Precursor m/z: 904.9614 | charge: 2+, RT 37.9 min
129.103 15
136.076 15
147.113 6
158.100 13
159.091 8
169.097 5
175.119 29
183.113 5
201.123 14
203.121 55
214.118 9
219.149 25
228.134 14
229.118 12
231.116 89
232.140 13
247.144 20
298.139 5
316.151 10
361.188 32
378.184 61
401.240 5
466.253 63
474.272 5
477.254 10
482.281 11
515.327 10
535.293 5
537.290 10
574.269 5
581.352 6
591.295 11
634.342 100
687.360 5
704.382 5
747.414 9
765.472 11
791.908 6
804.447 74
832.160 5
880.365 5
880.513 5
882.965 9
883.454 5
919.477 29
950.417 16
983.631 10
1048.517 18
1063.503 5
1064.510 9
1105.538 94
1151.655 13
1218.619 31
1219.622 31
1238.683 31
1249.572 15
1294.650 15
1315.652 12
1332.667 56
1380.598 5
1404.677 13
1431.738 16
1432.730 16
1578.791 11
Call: MVFVNLGEDGLPAPHGR [99%]
Monoisotopic mass: 1807.9039 Da
Precursor mass error: +2.4 ppm
Observed mass: 1807.908 Da
Peak annotations: 175.119 is y1, 232.140 is y2, 466.253 is y4, 537.290 is y5, 634.342 is y6, 804.447 is y8, 919.477 is y9, 1048.517 is y10, 1105.538 is y11, 1218.619 is y12, 1332.667 is y13, 1431.738 is y14, 1578.791 is y15, 231.116 is b2, 378.184 is b3, 477.254 is b4, 591.295 is b5, 704.382 is b6, 574.269 is b5-NH3, 687.360 is b6-NH3, 203.121 is a2, 169.097 is internal-PA, 214.118 is internal-VN, 219.149 is internal-VF-CO, 228.134 is internal-NL, 247.144 is internal-VF, 361.188 is internal-FVN, 474.272 is internal-FVNL, 1219.622 is y12 M+1, 1432.730 is y14 M+1

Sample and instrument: enzyme=trypsin. Acquisition instrument: Q Exactive.